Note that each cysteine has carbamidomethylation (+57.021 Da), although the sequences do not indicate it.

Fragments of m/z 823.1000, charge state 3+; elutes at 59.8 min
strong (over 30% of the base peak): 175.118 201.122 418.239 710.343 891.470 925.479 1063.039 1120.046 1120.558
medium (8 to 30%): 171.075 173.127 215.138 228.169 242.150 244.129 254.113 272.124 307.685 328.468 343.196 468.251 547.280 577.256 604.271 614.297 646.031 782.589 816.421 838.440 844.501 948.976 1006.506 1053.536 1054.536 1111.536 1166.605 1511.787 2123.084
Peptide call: VKDINDNRPTFLQSKYEGSVR via the M+1 peak
How sure: low
Next best: VKDIN[Deamidated]DNRPTFLQSKYEGSVR (low)
From protein: Cadherin-17 (CDH17, Q12864) | Species: Homo sapiens
Matched peaks for the leading candidate:
175.12 y1
228.17 b2
242.15 int(LQ)
244.13 int(KD)
343.20 b3
418.24 y4
547.28 y5
710.34 y6
838.44 y7
891.47 y15(2+)
925.48 y8
948.98 y16(2+)
1053.54 y9
1054.54 y9 13C
1111.54 y19-17(2+)
1120.05 y19(2+)
1120.56 y19(2+) 13C
1166.61 y10
1511.79 y13

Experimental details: The sample comes from Homo sapiens. Protein cleavage by trypsin. Acquired with HCD fragmentation.